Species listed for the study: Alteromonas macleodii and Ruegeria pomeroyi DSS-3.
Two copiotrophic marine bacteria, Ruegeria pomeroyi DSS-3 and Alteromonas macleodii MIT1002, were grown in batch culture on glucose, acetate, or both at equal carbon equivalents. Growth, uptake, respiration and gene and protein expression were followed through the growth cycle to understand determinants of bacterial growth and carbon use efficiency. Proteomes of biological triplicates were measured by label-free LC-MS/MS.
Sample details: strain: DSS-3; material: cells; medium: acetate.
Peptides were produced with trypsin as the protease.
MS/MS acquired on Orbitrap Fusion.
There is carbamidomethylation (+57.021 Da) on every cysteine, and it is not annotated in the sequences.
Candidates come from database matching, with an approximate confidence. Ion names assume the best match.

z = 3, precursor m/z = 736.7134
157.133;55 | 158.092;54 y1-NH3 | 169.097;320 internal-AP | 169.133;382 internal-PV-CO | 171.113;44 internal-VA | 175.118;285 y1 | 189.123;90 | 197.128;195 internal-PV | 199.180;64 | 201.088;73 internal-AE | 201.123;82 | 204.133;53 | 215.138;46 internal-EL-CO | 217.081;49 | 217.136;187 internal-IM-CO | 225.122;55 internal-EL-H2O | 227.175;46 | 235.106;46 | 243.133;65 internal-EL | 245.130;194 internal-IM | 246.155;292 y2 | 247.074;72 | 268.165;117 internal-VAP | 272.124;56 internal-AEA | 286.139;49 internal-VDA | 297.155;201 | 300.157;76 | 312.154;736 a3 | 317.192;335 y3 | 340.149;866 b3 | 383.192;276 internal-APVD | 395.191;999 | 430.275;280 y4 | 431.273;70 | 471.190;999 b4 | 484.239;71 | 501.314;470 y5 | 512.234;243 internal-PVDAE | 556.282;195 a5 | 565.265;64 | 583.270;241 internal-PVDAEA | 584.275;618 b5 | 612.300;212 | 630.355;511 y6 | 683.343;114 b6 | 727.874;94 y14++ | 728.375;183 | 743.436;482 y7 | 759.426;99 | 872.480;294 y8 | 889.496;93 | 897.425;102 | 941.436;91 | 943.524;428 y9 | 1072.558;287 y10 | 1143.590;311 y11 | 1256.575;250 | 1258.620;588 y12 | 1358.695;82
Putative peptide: [Gln->pyro-Glu]-QDIMIVAPVDAEAELEALAAR
Est. probability: 99%
Also possible: none
Modifications: cyclisation to pyroglutamate on the N-terminus
Calculated mass: 2207.1144 Da
Explained intensity: 77%
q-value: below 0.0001
Protein match: Protein EcsC (SPO3054, Q5LNZ8)
Residues: 2-22
Species: Ruegeria pomeroyi
Precursor neutral mass: 2207.118 Da
Residues whose order the peaks leave open: Q1-I3, P8-V9
Another precursor seems to contribute: LSDPAQLDGLMDLAAYTDMIG/3 at m/z 737.35, with 189.123 (y2), 201.123 (b2), 484.239 (b5), 612.300 (b6), 897.425 (b9), 1256.575 (b12)